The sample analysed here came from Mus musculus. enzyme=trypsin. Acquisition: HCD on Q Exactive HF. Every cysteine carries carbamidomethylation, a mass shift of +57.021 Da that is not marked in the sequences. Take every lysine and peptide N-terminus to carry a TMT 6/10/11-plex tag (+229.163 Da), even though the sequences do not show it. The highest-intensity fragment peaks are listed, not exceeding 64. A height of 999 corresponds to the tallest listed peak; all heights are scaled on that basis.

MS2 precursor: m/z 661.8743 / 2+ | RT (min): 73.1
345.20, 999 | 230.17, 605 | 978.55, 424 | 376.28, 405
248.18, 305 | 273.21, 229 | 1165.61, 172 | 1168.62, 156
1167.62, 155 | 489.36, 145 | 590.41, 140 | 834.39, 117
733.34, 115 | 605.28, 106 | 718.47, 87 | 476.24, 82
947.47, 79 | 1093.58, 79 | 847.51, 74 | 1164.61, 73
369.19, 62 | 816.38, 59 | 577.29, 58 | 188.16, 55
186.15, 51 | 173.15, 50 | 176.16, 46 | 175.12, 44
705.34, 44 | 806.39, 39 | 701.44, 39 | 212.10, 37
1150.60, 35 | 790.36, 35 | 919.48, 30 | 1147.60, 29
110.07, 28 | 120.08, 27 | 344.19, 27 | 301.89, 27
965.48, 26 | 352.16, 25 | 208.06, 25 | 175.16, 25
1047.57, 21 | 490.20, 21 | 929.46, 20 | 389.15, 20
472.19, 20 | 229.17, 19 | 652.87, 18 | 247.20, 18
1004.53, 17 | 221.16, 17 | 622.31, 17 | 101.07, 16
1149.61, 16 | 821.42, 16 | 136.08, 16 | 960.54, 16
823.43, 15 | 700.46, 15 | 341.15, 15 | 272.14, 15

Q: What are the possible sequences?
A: N(+0.98)MEQTIK - firm

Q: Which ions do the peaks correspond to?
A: imm Q = 101.07; tag ion = 230.17; b1 = 345.20; y1 = 376.28; internal MEQ = 389.15; b2 = 476.24; y2 = 489.36; internal MEQT = 490.20; a3 = 577.29; y3 = 590.41; b3 = 605.28; p-H2O²⁺ = 652.87; y4-H2O = 700.46; y4-NH3 = 701.44; a4 = 705.34; y4 = 718.47; b4 = 733.34; a5 = 806.39; b5-H2O = 816.38; b5 = 834.39; y5 = 847.51; a6 = 919.48; b6-H2O = 929.46; b6 = 947.47; y6-H2O = 960.54; y6 = 978.55

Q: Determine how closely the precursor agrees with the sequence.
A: theoretical_mz=661.8731; error=+1.7 ppm.

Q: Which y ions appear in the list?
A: y1, y2, y3, y4, y5 and y6.